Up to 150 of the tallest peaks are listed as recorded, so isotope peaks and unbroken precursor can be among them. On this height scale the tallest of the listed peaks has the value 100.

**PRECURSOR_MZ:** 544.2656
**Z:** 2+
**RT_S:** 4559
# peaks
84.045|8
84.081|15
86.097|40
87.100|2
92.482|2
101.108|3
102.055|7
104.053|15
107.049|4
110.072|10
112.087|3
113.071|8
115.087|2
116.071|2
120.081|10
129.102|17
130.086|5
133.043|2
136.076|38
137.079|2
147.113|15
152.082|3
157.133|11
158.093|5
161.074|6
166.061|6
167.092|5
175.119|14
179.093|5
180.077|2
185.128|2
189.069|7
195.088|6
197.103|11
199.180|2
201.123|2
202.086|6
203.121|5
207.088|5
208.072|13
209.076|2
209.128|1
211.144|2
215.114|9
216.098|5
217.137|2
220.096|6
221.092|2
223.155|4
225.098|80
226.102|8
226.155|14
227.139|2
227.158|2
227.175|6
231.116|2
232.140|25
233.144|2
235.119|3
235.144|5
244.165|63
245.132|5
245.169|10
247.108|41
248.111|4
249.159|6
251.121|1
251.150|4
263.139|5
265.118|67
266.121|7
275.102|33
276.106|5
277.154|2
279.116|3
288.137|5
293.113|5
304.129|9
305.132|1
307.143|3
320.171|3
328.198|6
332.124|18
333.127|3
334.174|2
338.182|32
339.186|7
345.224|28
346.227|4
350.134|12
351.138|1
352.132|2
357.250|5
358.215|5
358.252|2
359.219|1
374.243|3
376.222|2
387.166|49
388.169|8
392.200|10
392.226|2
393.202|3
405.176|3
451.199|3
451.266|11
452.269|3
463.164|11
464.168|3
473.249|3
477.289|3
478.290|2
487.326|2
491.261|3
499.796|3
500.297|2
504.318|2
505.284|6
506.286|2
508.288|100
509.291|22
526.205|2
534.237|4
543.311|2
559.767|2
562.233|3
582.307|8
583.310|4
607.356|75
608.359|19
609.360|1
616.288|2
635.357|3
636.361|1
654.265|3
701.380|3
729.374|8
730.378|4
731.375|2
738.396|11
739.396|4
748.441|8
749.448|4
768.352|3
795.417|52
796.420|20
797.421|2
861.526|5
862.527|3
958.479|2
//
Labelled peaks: 175.119 y1, 232.140 y2, 345.224 y3, 508.288 y4, 607.356 y5, 738.396 y6, 795.417 y7, 958.479 y8, 293.113 b2, 350.134 b3, 158.093 y1-NH3, 215.114 y2-NH3, 328.198 y3-NH3, 491.261 y4-NH3, 275.102 b2-H2O, 332.124 b3-H2O, 463.164 b4-H2O, 562.233 b5-H2O, 102.055 a1, 265.118 a2, 161.074 int. GM-CO, 189.069 int. GM, 203.121 int. MV-CO, 221.092 int. YG, 231.116 int. MV, 235.144 int. VY-CO, 249.159 int. YL-CO, 263.139 int. VY, 277.154 int. YL, 288.137 int. GMV, 334.174 int. YLG, 352.132 int. YGM, 376.222 int. VYL, 451.199 int. YGMV, 84.045 E-H2O immonium, 86.097 L/I immonium, 104.053 M immonium, 112.087 R-NH3 immonium, 136.076 Y immonium, 87.100 L/I immonium isotope, 137.079 Y immonium isotope, 233.144 y2 isotope, 266.121 a2 isotope, 276.106 b2-H2O isotope, 333.127 b3-H2O isotope, 346.227 y3 isotope, 351.138 b3 isotope, 464.168 b4-H2O isotope, 509.291 y4 isotope, 608.359 y5 isotope, 609.360 y5 2nd isotope, 739.396 y6 isotope, 796.420 y7 isotope, 797.421 y7 2nd isotope
Shortlist:
#1 EYGMVYLGR (prob. 0.99)
Mods: none; Chemical formula: C49H74N12O14S; Theoretical neutral mass: 1086.5168 Da; Error: -0.2 ppm; Cleavages seen: 8 of 8; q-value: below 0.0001; Protein match: Staphylococcal nuclease domain-containing protein (snd1, A0A8C4P0P1); Protein positions: 229-237; Taxon: Dicentrarchus labrax
Probably co-isolated: SHILMFLPK, 2+, precursor 543.31. Ions: 147.113 y1, 225.098 b2, 244.165 y2, 338.182 b3, 357.250 y3, 451.266 b4, 504.318 y4, 582.307 b5, 635.357 y5, 729.374 b6, 748.441 y6, 861.526 y7

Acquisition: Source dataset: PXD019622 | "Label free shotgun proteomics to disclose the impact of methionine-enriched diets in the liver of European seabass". Species: Dicentrarchus labrax. Experimental condition: material: liver; time: 85 days of feeding. Digestion protease: trypsin. Data were collected on Q Exactive.